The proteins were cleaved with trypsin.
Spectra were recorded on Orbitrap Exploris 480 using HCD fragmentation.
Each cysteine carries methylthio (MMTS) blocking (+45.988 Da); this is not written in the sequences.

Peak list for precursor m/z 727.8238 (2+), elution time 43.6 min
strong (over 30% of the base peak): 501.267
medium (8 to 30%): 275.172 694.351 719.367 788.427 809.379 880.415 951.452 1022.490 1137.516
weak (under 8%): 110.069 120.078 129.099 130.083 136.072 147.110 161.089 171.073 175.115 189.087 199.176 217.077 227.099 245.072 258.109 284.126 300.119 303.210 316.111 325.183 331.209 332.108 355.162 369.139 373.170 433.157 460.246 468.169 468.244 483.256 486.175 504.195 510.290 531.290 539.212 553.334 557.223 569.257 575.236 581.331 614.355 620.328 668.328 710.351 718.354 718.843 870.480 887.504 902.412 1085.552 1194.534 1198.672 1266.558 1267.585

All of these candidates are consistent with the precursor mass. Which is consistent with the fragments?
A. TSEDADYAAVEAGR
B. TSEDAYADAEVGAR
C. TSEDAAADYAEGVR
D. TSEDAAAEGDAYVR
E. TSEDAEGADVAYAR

Candidate C. Matched b and y ions by option: 9 for A, 9 for B, 15 for C, 11 for D and 9 for E.

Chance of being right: 99%
Interpreted peaks: 331.209 (y3), 460.246 (y4), 531.290 (y5), 694.351 (y6), 809.379 (y7), 880.415 (y8), 951.452 (y9), 1022.490 (y10), 1137.516 (y11), 569.257 (y11(2+)), 1266.558 (y12), 189.087 (b2), 433.157 (b4), 504.195 (b5), 575.236 (b6), 300.119 (b3-H2O), 557.223 (b6-H2O), 258.109 (internal-DAA), 316.111 (internal-EDA), 332.108 (internal-SED)